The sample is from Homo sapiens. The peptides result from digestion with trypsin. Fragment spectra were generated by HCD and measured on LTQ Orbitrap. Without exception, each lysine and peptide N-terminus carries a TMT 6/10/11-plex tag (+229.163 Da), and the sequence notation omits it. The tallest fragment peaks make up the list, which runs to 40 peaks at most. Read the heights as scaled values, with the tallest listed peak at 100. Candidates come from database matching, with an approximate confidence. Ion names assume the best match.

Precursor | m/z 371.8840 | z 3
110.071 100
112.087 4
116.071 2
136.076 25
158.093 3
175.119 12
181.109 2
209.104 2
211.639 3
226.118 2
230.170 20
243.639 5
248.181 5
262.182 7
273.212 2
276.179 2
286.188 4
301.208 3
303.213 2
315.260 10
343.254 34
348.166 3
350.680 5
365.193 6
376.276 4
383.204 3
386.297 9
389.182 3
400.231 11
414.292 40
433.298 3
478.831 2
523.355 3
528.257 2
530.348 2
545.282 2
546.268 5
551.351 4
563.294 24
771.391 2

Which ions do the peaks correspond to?
175.12 is y1+; 563.29 is y5+; 350.68 is y6++; 771.39 is y7+; 343.25 is b1+; 414.29 is b2+; 551.35 is b3+; 276.18 is b3++; 158.09 is y1-NH3+; 545.28 is y5-H2O+; 546.27 is y5-NH3+; 315.26 is a1+; 386.30 is a2+; 523.36 is a3+; 181.11 is internal AH-CO; 209.10 is internal AH; 389.18 is internal GSPF; 110.07 is immonium H; 112.09 is immonium R-NH3; 230.17 is intact tag

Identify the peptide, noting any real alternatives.
LAHGSPFR
Assignment confidence: 0.95